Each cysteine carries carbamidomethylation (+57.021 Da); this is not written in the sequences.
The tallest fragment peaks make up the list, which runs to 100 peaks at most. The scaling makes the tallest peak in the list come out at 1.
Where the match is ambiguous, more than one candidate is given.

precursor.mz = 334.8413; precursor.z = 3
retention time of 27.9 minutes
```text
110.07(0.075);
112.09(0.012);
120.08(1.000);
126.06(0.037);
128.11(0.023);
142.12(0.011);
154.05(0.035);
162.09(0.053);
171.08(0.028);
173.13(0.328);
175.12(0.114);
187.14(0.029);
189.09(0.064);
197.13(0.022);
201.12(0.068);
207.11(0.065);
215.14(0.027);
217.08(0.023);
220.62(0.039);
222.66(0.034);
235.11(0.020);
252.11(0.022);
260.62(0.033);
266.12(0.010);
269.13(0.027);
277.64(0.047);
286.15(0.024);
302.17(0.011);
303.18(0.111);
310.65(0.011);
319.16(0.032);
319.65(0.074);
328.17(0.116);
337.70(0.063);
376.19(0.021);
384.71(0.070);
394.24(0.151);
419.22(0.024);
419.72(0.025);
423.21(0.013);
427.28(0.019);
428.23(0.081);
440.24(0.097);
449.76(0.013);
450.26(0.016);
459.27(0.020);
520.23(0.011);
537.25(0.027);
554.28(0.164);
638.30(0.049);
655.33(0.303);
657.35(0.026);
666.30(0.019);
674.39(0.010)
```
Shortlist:
#1 FSLTNHQR (very high, 99%)
Mods: none
Molecular formula: C43H67N15O13
Error: -2.2 ppm
Bond coverage: 7 of 7
Protein's organism: Homo sapiens
Observed mass: 1001.502 Da
Order not shown by the fragments: none
Ions assigned: y1 (175.12), y2 (303.18), y3 (440.24), y3²⁺ (220.62), y4 (554.28), y4²⁺ (277.64), y5 (655.33), y5²⁺ (328.17), y6²⁺ (384.71), y7²⁺ (428.23), b2 (235.11), y2-NH3 (286.15), y3-NH3 (423.21), y4-NH3 (537.25), y4-NH3²⁺ (269.13), y5-NH3 (638.30), y5-H2O²⁺ (319.16), y5-NH3²⁺ (319.65), y6-NH3²⁺ (376.19), y7-H2O²⁺ (419.22), y7-NH3²⁺ (419.72), a2 (207.11), int(SL-CO) (173.13), int(LT-CO) (187.14), int(LT-H2O) (197.13), int(SL) (201.12), int(LT) (215.14), int(NH) (252.11), int(HQ) (266.12), int(SLT) (302.17), imm(H) (110.07), imm(R-NH3) (112.09), imm(F) (120.08)

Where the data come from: The biological source of the sample is Homo sapiens. For digestion, trypsin was used. The fragmentation method was HCD.